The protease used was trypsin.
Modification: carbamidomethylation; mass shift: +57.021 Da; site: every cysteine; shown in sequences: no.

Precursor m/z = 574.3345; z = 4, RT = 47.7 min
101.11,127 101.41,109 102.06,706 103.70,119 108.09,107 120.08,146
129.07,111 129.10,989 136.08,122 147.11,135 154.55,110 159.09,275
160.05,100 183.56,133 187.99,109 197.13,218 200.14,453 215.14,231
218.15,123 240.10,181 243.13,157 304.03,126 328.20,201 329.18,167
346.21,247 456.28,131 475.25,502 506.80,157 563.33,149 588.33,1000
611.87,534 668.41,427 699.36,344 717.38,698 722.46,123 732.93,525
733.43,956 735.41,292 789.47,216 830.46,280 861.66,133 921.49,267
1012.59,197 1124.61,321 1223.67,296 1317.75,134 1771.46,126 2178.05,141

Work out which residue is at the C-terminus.
It is lysine (K).

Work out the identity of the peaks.
m/z 147.11: y1 +K
m/z 218.15: y2 +A
m/z 346.21: y3 +Q
m/z 475.25: y4 +E
m/z 588.33: y5 +I
m/z 717.38: y6 +E
m/z 830.46: y7 +I
m/z 456.28: b4
m/z 1012.59: b8
m/z 506.80: b8++
m/z 611.87: b10++ +PL
m/z 668.41: b11++ +L
m/z 732.93: b12++ +E
m/z 789.47: b13++ +I
m/z 129.10: y1-H2O
m/z 200.14: y2-H2O
m/z 328.20: y3-H2O
m/z 329.18: y3-NH3
m/z 699.36: y6-H2O
m/z 101.11: a1
m/z 215.14: int. LE-CO
m/z 243.13: int. LE
m/z 102.06: immonium E
m/z 159.09: immonium W

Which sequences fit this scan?
KLVDTWLRPLLEIEIEQAK
Confidence: 0.99

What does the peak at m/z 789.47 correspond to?
The signal at m/z 789.47 is annotated b13++: the first 13 residues (KLVDTWLRPLLEI), charge 2+.

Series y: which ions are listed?
y1, y2, y3, y4, y5, y6 and y7.

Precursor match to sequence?
+1.9 ppm, based on a calculated m/z of 574.3334.

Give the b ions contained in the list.
b4, b8, b10, b11, b12 and b13.